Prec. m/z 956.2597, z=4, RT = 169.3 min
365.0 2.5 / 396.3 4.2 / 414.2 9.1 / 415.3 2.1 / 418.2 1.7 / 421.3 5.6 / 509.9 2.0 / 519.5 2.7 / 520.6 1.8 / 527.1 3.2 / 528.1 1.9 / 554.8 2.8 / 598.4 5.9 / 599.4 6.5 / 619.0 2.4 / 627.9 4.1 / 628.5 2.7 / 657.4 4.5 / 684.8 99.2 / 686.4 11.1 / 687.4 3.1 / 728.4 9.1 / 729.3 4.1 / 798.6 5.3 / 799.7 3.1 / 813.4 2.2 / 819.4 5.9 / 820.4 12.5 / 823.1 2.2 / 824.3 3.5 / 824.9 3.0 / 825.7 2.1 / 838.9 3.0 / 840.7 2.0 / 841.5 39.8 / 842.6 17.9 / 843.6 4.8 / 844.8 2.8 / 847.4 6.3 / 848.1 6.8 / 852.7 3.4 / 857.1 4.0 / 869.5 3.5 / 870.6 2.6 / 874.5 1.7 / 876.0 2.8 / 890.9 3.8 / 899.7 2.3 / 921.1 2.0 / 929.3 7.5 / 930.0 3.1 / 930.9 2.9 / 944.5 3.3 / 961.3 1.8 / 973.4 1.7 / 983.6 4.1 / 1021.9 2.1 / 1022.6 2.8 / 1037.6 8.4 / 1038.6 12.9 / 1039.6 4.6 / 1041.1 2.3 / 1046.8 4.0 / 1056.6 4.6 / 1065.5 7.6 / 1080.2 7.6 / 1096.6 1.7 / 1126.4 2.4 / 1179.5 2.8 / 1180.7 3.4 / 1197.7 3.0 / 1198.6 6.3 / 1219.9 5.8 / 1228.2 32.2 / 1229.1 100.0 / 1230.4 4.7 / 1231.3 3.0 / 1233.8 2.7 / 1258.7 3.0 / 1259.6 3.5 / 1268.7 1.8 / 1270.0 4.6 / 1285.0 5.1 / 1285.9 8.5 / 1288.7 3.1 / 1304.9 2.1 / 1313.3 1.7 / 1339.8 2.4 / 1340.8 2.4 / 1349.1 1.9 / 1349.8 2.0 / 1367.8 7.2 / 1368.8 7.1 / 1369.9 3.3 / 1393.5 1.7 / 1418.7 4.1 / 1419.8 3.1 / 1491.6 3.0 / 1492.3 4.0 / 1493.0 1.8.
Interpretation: [+229.1629]-TSPAAALPTSQIPSLDWYPGSLAAC[+57.0215]PAALSPLVNR
Match probability: 99%
PTMs: a TMT 6/10/11-plex tag on the N-terminus and carbamidomethylation on C25
Elemental formula: C169[13C]4H274N43[15N]O51S
Calculated mass: 3821.0025 Da
Stretches of unproven order: T1-S2, P3-A5, P8-I12, P13-A24, P26-A27, A28-S30, P31-R35
Interpreted peaks:
y5+ 598.4
y8+ 869.5
y10+ 1037.6
y11+ 1197.7
y23++ 1228.2
b2+ 418.2
b5+ 657.4
b6+ 728.4
b7+ 841.5
b12+ 1367.8
b12++ 684.8
b6+ M+1 729.3
b7+ M+1 842.6
y8+ M+1 870.6
b12+ M+1 1368.8

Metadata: The sample material stems from Paratrimastix pyriformis. Sample conditions: material: cells; tmt channels: differential centrifugation subcellular fractions (LOPIT). Proteolysis: trypsin. Precursors were fragmented using CID; instrument: Orbitrap Fusion. Fragment tolerance: 0.5 m/z.